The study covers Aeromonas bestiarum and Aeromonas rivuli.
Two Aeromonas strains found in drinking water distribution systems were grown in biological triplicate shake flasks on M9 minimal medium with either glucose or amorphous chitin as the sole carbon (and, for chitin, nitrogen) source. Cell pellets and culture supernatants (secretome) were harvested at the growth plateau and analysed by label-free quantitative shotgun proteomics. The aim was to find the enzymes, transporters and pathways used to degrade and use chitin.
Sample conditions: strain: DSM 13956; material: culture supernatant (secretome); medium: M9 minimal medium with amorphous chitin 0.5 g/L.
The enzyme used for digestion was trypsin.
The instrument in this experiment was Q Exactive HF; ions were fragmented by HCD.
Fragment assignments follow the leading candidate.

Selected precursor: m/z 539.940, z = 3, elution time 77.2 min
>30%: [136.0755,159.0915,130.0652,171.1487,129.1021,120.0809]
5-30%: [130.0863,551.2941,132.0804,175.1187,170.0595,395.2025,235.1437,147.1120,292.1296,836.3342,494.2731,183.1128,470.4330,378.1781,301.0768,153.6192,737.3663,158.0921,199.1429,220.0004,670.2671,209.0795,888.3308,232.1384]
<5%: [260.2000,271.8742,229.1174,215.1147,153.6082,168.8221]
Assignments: y1 +R 175.1187 | y2 +G 232.1384 | y3 +Y 395.2025 | y4 +V 494.2731 | y5 +G 551.2941 | y6 +W 737.3663 | b2 +VV 199.1429 | y1-NH3 158.0921 | y2-NH3 215.1147 | y3-NH3 378.1781 | a2 171.1487 | internal VE 229.1174 | internal GAY 292.1296 | immonium Y 136.0755 | immonium W 159.0915
Plausible peptides: {"VVGAYYVEWGVYGR": "almost certain"}
Mods: none; Formula: C78H108N18O20; Monoisotopic mass: 1616.7987 Da; Share of listed intensity explained: 54%; Bond coverage: 7 of 13; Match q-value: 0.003; Observed mass: 1616.798 Da